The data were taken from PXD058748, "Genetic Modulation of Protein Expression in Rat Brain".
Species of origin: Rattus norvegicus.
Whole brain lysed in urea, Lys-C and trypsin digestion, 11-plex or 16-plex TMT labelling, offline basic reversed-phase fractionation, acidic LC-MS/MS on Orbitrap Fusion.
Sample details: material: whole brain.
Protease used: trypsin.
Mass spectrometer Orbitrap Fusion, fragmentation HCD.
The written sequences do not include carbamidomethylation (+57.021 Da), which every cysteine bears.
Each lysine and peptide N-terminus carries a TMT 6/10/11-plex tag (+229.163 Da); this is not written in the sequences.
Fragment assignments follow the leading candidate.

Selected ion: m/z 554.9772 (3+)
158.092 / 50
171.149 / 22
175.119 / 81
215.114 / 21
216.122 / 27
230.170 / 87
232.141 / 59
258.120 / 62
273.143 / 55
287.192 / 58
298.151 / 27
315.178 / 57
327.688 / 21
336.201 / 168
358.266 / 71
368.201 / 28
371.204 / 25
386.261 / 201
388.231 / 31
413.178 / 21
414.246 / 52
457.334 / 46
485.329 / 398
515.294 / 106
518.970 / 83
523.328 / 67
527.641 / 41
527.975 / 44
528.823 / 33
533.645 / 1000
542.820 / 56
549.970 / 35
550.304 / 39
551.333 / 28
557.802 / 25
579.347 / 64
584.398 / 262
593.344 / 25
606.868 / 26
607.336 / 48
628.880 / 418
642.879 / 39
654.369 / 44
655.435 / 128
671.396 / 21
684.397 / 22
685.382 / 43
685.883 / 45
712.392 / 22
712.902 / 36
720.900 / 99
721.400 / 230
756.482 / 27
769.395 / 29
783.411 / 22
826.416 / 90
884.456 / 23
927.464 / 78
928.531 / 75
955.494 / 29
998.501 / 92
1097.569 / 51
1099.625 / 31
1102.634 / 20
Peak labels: {"y1 +R": 175.119, "y2 +G": 232.141, "y6++": 368.201, "b1 +G": 287.192, "b2 +V": 386.261, "b3 +V": 485.329, "b4 +V": 584.398, "b5 +A": 655.435, "b6 +T": 756.482, "b8 +GD": 928.531, "b9++ +R": 542.820, "b10++ +T": 593.344, "b11++ +V": 642.879, "y1-NH3": 158.092, "y2-NH3": 215.114, "y3-CH4SO": 315.178, "y4-CH4SO": 414.246, "y5-CH4SO": 515.294, "y6-CH4SO": 671.396, "y6-CH4SO++": 336.201, "a2": 358.266, "a3": 457.334, "precursor-CH4SO+++": 533.645, "whole tag": 230.170}
Proposed sequence: GVVVATGDRTVM[+15.9949]GR (confident)
Calculated monoisotopic mass: 1661.9086 Da
Error: +0.7 ppm
Backbone bonds with an ion: 12 of 13
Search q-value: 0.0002
Protein's organism: Rattus norvegicus
Neutral mass: 1661.910 Da